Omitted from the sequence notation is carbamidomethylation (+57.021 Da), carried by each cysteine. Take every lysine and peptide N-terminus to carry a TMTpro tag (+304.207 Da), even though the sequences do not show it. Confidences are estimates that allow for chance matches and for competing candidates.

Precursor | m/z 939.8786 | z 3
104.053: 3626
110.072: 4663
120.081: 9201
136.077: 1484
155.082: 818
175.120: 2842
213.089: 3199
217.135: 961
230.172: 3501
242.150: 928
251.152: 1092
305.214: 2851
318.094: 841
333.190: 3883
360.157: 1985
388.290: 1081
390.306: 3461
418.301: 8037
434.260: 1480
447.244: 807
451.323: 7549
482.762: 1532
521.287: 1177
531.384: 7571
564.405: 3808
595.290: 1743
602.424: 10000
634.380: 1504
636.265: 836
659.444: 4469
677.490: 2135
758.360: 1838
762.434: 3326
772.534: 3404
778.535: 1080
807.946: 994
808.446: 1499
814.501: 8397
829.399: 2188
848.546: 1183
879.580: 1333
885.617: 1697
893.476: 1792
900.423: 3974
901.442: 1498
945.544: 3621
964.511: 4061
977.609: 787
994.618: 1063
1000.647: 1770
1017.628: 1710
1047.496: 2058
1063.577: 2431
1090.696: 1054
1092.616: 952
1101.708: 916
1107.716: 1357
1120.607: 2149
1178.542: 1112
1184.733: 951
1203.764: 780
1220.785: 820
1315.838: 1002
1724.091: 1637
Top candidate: ESIQMAVGPFLHILEGNLLK (very strong)
Modified residues: only the fixed ones; Calculated monoisotopic mass: 2816.6120 Da; Mass error: +0.7 ppm; Share of listed intensity explained: 36%; Protein: Lysophosphatidic acid phosphatase type 6 (Acp6, Q8BP40)
Identified fragments:
104.053: 3626 [immonium M]
110.072: 4663 [immonium H]
120.081: 9201 [immonium F]
136.077: 1484 [?]
155.082: 818 [?]
175.120: 2842 [?]
213.089: 3199 [?]
217.135: 961 [?]
230.172: 3501 [?]
242.150: 928 [?]
251.152: 1092 [?]
305.214: 2851 [whole tag]
318.094: 841 [?]
333.190: 3883 [?]
360.157: 1985 [?]
388.290: 1081 [?]
390.306: 3461 [?]
418.301: 8037 [?]
434.260: 1480 [b1]
447.244: 807 [?]
451.323: 7549 [y1]
482.762: 1532 [?]
521.287: 1177 [b2]
531.384: 7571 [?]
564.405: 3808 [y2]
595.290: 1743 [?]
602.424: 10000 [?]
634.380: 1504 [b3]
636.265: 836 [?]
659.444: 4469 [?]
677.490: 2135 [y3]
758.360: 1838 [?]
762.434: 3326 [b4]
772.534: 3404 [?]
778.535: 1080 [?]
807.946: 994 [b12 2+]
808.446: 1499 [b12 2+ iso1]
814.501: 8397 [?]
829.399: 2188 [?]
848.546: 1183 [y5]
879.580: 1333 [?]
885.617: 1697 [?]
893.476: 1792 [b5]
900.423: 3974 [?]
901.442: 1498 [?]
945.544: 3621 [?]
964.511: 4061 [b6]
977.609: 787 [y6]
994.618: 1063 [?]
1000.647: 1770 [?]
1017.628: 1710 [?]
1047.496: 2058 [?]
1063.577: 2431 [b7]
1090.696: 1054 [y7]
1092.616: 952 [y17 2+]
1101.708: 916 [?]
1107.716: 1357 [?]
1120.607: 2149 [b8]
1178.542: 1112 [?]
1184.733: 951 [?]
1203.764: 780 [y8]
1220.785: 820 [?]
1315.838: 1002 [?]
1724.091: 1637 [?]

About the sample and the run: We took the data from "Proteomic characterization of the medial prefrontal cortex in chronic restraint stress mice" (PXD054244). The sample under study is from Mus musculus. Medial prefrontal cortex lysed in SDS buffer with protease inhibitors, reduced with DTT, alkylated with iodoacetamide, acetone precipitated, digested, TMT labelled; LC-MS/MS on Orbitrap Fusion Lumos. Sample details: material: medial prefrontal cortex. Cleavage enzyme: trypsin. The instrument was Orbitrap Fusion Lumos.